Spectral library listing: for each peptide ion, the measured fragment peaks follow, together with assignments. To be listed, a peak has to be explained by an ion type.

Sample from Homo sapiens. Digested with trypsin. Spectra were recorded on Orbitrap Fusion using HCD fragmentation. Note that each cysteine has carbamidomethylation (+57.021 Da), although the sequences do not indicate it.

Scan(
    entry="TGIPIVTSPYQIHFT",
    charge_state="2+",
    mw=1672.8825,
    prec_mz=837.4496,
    peaks={120.081: (2, "immonium F"), 136.076: (2, "immonium Y"), 183.149: (2, "internal IP-CO"), 211.144: (4, "internal IP"), 272.161: (6, "b3"), 310.213: (3, "internal PIV"), 369.213: (3, "b4"), 404.193: (2, "y3"), 411.260: (2, "internal PIVT"), 454.302: (1, "a5"), 482.297: (6, "b5"), 498.294: (1, "internal PIVTS"), 517.279: (1, "y4"), 581.366: (10, "b6"), 682.414: (5, "b7"), 701.872: (100, "y12++"), 751.434: (2, "b8-H2O"), 758.413: (2, "y13++"), 769.445: (4, "b8"), 777.917: (2, "b14++"), 778.423: (3, "b14++ isotope"), 828.448: (1, "prec-H2O++"), 828.938: (2, "prec-NH3++"), 905.451: (10, "y7"), 974.476: (1, "y8-H2O"), 992.483: (8, "y8"), 1029.567: (1, "b10"), 1093.531: (15, "y9"), 1192.597: (9, "y10"), 1305.681: (1, "y11"), 1402.736: (10, "y12")}
)
Certainty: almost certain, 99%

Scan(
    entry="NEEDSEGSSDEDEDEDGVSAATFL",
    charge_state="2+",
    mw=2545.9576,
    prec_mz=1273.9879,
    peaks={120.081: (16, "immonium F"), 226.119: (13, "internal GVS-H2O"), 244.093: (12, "b2"), 244.129: (18, "internal GVS"), 279.170: (53, "y2"), 331.161: (15, "internal SAAT"), 380.216: (48, "y3"), 451.255: (36, "y4"), 488.163: (21, "b4"), 522.292: (20, "y5"), 575.195: (18, "b5"), 609.325: (100, "y6"), 704.239: (31, "b6"), 761.256: (17, "b7"), 765.419: (12, "y8"), 848.292: (27, "b8"), 1124.508: (17, "y11"), 1179.395: (19, "b11"), 1264.973: (38, "prec-H2O++")}
)
Certainty: almost certain, 99%